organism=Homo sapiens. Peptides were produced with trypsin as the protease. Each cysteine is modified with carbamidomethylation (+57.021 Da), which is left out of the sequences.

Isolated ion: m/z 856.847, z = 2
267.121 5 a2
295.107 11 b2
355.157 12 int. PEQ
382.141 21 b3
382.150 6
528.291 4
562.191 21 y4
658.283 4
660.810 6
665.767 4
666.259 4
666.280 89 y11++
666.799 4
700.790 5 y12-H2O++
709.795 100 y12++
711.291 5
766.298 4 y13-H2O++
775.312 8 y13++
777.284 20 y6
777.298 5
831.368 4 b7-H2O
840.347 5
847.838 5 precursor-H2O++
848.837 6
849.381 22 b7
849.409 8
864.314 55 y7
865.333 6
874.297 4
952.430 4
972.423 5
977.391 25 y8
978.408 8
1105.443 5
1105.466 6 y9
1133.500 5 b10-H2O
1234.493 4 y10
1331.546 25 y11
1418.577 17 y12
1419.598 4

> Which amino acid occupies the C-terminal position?
K, lysine.

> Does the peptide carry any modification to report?
Yes, the following: phosphorylation on Y12.

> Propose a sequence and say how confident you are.
YMSPEQISSQDY[Phospho]GK (99%)

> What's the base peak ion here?
The m/z 709.795 peak is y12++, meaning the last 12 residues (SPEQISSQDYGK), charge 2+.

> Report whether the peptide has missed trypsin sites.
No, none.

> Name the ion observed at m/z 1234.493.
m/z 1234.493 is labelled y10, which refers to the last 10 residues (EQISSQDYGK), charge 1+.